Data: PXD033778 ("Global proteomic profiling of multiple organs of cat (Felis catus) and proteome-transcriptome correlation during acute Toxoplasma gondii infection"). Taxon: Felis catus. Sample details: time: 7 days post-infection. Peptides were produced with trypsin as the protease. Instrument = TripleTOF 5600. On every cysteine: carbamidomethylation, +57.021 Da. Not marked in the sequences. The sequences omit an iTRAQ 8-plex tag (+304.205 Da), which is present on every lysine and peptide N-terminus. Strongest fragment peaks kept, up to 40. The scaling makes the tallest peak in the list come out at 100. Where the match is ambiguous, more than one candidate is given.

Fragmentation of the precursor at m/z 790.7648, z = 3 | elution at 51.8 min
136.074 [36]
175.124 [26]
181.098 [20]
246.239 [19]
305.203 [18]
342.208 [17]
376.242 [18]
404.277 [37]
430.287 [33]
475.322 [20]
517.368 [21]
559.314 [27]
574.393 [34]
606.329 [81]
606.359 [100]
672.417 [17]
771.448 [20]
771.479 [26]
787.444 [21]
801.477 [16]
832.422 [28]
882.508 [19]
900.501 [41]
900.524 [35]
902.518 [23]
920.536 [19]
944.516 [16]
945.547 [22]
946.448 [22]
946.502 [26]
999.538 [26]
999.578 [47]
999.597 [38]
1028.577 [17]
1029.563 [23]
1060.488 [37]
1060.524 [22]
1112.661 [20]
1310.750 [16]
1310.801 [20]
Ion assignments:
559.314: y5
771.479: y7
900.524: y8
999.578: y9
1112.661: y10
1310.750: y12
606.329: b3
832.422: b5
1060.524: b7
882.508: y8-H2O
Hits:
* SVDPENNPTLVEVLEGVVR: 0.90
Monoisotopic mass: 2369.2745 Da | Error: -0.8 ppm | Intensity explained: 29% | Bond coverage: 8 of 18 | Measured neutral mass: 2369.273 Da | Order not shown by the fragments: S1-D3, P4-E5, P8-T9, V13-L14, E15-R19